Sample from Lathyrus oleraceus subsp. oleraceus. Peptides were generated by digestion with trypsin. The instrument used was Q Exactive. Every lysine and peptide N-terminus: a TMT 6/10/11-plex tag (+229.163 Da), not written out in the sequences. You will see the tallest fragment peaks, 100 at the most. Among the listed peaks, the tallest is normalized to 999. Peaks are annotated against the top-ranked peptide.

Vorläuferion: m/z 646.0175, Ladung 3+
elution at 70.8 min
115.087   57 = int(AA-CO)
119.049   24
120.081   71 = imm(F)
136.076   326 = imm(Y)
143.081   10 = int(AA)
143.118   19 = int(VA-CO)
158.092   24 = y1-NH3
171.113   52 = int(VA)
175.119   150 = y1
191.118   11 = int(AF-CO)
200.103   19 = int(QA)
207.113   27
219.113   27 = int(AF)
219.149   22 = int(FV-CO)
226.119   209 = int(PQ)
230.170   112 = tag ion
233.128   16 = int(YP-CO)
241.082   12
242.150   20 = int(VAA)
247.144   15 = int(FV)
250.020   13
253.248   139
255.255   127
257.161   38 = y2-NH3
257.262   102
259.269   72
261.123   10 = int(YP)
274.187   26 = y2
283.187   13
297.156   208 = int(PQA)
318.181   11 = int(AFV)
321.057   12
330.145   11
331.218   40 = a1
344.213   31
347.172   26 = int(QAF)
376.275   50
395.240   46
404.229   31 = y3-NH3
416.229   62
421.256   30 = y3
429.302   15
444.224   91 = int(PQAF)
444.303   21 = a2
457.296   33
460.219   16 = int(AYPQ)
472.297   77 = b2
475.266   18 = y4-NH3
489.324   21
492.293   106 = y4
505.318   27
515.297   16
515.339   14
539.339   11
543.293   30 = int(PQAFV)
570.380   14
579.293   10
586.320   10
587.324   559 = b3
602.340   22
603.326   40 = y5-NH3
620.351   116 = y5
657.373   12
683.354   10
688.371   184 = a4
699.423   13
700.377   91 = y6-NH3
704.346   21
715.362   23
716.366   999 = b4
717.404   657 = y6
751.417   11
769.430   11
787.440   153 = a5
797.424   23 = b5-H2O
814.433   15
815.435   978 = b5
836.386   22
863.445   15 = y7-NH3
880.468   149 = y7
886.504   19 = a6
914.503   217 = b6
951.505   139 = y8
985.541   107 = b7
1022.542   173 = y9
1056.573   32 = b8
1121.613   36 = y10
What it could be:
1) ELDEVVAAYPQAFVR, 99%
Backbone bonds with an ion: 13 of 14 | Measured neutral mass: 1935.031 Da | Order not fixed by the main ion series: E1-L2